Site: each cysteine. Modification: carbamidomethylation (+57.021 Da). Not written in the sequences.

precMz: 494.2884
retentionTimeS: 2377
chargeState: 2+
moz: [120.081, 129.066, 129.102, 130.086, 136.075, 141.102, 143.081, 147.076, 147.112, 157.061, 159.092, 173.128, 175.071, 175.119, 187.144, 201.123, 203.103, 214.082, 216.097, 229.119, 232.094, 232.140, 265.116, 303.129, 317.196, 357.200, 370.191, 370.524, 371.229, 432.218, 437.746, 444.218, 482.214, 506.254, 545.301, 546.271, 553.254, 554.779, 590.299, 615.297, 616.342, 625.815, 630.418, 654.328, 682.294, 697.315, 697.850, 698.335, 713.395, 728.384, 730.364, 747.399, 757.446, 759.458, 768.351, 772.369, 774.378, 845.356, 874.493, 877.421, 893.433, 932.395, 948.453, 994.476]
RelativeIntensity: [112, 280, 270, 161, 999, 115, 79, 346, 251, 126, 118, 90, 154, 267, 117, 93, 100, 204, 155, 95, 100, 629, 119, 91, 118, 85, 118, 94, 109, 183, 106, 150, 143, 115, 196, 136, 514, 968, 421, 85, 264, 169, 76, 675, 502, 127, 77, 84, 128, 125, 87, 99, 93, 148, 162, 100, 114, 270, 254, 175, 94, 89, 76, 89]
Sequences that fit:
1) LDEKELLK 0.90
Chemical formula: C44H78N10O15
Explained intensity: 14%
Backbone bonds with an ion: 6 of 7
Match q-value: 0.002
Organism: Homo sapiens
Precursor neutral mass: 986.562 Da
Annotated peaks:
y1-18 129.10
y7 874.49
y1 147.11
y1-17 130.09
y6 759.46
b6 728.38
y6-18^2 371.23
y7^2 437.75
b2 229.12
a2 201.12
b5 615.30
y5 630.42
Further peaks fit a co-eluting peptide: SLHTEEAPALDAAR, charge 3, m/z 494.25; its peaks: y1 175.12, y4 432.22, y5 545.30, y6 616.34, b6 697.32, y7 713.40, b7 768.35

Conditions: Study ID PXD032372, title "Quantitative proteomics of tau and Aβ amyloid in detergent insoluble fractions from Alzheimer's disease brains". Source species: Homo sapiens. Experimental condition: material: frontal cortex; clinical group: Alzheimer's disease. Protease: trypsin. The spectra come from Orbitrap Eclipse, and fragmentation was by HCD.